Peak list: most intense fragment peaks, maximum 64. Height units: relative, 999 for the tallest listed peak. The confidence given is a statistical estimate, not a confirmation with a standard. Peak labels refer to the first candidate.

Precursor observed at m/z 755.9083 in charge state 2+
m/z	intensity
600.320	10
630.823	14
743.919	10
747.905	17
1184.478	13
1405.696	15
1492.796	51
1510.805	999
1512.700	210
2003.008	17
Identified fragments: no assignments
Sequence: no confident match

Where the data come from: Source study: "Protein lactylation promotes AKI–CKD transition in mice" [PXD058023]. The sample material stems from Mus musculus. The sample: material: kidney. Digestion protease: trypsin. What were the spectra measured on? timsTOF Pro. Fragment peaks have been charge-reduced to 1+ wherever their charge could be determined.